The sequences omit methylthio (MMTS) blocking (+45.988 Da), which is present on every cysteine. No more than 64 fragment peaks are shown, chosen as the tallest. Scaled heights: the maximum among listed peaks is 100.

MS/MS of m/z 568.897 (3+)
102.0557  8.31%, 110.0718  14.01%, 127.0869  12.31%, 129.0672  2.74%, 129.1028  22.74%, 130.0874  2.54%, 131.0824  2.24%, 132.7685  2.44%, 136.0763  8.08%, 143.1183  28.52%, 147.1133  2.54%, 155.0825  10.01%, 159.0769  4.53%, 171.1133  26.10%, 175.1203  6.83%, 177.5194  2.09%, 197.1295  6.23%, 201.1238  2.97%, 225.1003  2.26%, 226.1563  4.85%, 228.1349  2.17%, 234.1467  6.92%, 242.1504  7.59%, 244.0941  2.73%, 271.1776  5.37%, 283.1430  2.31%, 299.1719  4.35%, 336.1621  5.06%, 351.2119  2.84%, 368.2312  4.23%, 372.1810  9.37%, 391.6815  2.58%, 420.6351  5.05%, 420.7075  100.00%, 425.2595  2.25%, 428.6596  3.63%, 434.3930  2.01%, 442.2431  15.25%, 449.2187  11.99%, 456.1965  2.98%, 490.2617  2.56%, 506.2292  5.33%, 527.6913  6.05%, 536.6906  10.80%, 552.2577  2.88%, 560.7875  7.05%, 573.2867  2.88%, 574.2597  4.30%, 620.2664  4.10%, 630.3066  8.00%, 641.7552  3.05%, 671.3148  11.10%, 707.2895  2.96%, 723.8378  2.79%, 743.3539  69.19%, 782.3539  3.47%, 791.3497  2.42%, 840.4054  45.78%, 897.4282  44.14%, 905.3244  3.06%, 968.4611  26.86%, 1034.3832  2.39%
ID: TGTYHDDDEPCHLR
Conf.: 0.90
Modifications: only the fixed ones; Monoisotopic mass: 1703.6668 Da; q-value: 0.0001; Protein's organism: Saccharomyces cerevisiae
Assignments: 102.06 [immonium E], 110.07 [immonium H], 131.08 [a2], 136.08 [immonium Y], 159.08 [b2], 175.12 [y1], 271.18 [y2-NH3], 336.16 [y5++], 391.68 [y6-H2O++], 425.26 [y3], 574.26 [y4], 641.76 [y10++], 671.31 [y5], 782.35 [y6-H2O], 905.32 [b8], 1034.38 [b9]

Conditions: Sample origin: Saccharomyces cerevisiae. Sample conditions: material: mitochondria; method: Orbitrap Exploris 480, DDA positive mode. Proteins were proteolysed with trypsin.